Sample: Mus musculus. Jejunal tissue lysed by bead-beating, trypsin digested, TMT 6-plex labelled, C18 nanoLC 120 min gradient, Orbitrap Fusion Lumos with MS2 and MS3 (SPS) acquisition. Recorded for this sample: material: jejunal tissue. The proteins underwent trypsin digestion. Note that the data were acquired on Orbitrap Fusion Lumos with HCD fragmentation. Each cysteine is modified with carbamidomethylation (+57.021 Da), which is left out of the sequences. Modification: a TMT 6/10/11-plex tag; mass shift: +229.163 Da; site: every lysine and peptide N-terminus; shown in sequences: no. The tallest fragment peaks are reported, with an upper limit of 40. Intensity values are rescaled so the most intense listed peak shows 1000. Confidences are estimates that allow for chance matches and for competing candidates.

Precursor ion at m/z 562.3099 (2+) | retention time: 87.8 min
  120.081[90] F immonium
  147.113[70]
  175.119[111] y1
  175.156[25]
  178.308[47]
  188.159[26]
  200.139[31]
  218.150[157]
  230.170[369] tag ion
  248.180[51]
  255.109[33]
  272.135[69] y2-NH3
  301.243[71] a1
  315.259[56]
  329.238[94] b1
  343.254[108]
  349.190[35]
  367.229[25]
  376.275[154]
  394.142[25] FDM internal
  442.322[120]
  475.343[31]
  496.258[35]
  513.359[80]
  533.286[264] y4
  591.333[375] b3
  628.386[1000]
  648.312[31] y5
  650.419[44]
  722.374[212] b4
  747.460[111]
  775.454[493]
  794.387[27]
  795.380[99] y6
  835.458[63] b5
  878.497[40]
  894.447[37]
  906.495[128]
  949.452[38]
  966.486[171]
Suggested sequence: VFDMLNR (almost certain)
Calculated mass: 1122.6059 Da; Share of listed intensity explained: 37%; Neutral mass: 1122.605 Da; Stretches of unproven order: none